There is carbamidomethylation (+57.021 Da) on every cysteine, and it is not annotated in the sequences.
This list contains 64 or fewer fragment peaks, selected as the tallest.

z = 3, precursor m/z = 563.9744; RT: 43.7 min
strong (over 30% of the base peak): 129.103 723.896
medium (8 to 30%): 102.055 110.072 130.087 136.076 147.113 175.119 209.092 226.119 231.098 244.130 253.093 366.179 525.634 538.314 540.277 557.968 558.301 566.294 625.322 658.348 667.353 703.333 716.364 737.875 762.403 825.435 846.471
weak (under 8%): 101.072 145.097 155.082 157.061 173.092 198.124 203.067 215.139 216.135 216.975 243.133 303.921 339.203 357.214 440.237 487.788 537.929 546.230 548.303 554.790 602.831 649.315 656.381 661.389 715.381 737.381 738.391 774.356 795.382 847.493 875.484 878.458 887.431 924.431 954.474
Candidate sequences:
1. DKLEETKGQINSSIK, 99%
Modified residues: none
Molecular formula: C71H124N20O27
Monoisotopic mass: 1688.8945 Da
Error: +4.1 ppm
Share of listed intensity explained: 53%
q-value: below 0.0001
From protein: Serpin B5 (Serpinb5, P70124)
Protein's organism: Mus musculus
Precursor neutral mass: 1688.901 Da
Residues the ladder does not order: G8-Q9, N11-I14
Labelled peaks: 129.103 -> y1-H2O; 723.896 -> y13^2+; 147.113 -> y1; 667.353 -> y12^2+; 226.119 -> b2-H2O; 846.471 -> y8; 244.130 -> b2; 558.301 -> prec-NH3^3+; 658.348 -> y12-H2O^2+; 130.087 -> y1-NH3; 557.968 -> prec-H2O^3+; 102.055 -> Imm-E; 525.634 -> y14^3+; 538.314 -> y10^2+; 357.214 -> b3; 216.135 -> a2; 715.381 -> y13-NH3^2+; 661.389 -> y6; 548.303 -> y5; 339.203 -> b3-H2O; 101.072 -> Imm-Q; 602.831 -> y11^2+; 487.788 -> y9^2+
Probably co-isolated: DHLLGVSDSGK, 2+, precursor 564.29. Ions: 253.093 -> b2; 366.179 -> b3; 649.315 -> y7; 762.403 -> y8; 875.484 -> y9

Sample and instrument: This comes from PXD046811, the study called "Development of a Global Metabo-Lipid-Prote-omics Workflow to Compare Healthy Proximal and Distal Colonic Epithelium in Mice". The sample was obtained from Mus musculus. Recorded for this sample: genotype: wild type; health: healthy. The peptides come from proteins digested with trypsin. How were the spectra acquired? On Q Exactive HF-X, using HCD.